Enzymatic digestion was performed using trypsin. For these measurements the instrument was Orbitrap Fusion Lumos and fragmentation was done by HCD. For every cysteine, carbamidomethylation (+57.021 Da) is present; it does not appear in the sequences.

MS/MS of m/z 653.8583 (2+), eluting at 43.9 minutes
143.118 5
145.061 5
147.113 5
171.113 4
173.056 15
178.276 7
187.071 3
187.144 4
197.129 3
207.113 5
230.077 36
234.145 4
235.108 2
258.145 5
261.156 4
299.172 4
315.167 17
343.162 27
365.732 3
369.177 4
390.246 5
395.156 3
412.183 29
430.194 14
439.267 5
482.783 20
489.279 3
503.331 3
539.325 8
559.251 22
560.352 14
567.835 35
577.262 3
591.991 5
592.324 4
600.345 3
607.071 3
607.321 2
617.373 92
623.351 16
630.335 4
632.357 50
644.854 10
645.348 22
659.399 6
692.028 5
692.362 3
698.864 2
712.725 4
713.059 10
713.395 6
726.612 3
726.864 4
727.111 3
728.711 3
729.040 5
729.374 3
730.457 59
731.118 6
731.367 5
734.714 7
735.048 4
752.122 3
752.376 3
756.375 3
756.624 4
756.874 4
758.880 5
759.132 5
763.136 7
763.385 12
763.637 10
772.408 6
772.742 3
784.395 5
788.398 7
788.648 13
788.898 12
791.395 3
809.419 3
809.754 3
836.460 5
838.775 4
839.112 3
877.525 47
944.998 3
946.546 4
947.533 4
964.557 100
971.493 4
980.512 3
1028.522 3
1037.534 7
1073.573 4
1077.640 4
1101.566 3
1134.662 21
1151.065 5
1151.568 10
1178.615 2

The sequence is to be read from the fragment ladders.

Neutral mass 1305.702 Da (precursor m/z 653.8583, 2+).

y series, C-terminal end first, starting from the mass of water plus a proton (19.018):
y1 147.113: +128.095 = K
y2 234.145: +87.032 = S
y3 390.246: +156.101 = R
y4 503.331: +113.085 = L/I
y5 560.352: +57.021 = G
y6 617.373: +57.021 = G
y7 730.457: +113.084 = L/I
y8 877.525: +147.068 = F
y9 964.557: +87.032 = S
y10 1077.640: +113.083 = L/I
y11 1134.662: +57.022 = G
Last y ion to MH+: 172.05 = a gap that fits D + G (order open)

From a start of one proton (1.007), the b ions read from the N-terminal end:
b? 173.056: +172.049 = a gap that fits D + G (order open)
b? 230.077: +57.021 = G
b? 343.162: +113.085 = L/I
b? 430.194: +87.032 = S
b? 577.262: +147.068 = F
b? 1073.573: +496.311 = an unread stretch
End of the b ladder to MH+ - H2O: 215.13 = a gap that fits K + S (order open)

Putting the steps together: (172.049 Da)GLSFLGGLRSK. This is not a full sequence. Each L may be isoleucine.

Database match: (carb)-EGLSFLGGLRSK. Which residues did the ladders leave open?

172.049 = (carb)-E (calculated 172.048)
The whole peptide comes to 1305.704 Da, against 1305.702 measured.

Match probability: 0.90
Fragment assignments: [(143.118, "int. GL-CO"), (145.061, "a1"), (147.113, "y1"), (171.113, "int. GL"), (173.056, "b1"), (207.113, "int. SF-CO"), (230.077, "b2"), (234.145, "y2"), (235.108, "int. SF"), (258.145, "int. GLS"), (315.167, "a3"), (343.162, "b3"), (365.732, "y7²⁺"), (390.246, "y3"), (412.183, "b4-H2O"), (430.194, "b4"), (439.267, "y8²⁺"), (482.783, "y9²⁺"), (503.331, "y4"), (539.325, "y10²⁺"), (559.251, "b5-H2O"), (560.352, "y5"), (567.835, "y11²⁺"), (577.262, "b5"), (600.345, "y6-NH3"), (617.373, "y6"), (644.854, "precursor-H2O²⁺"), (645.348, "precursor-NH3²⁺"), (730.457, "y7"), (877.525, "y8"), (946.546, "y9-H2O"), (947.533, "y9-NH3"), (964.557, "y9"), (1073.573, "b10"), (1077.640, "y10"), (1134.662, "y11")]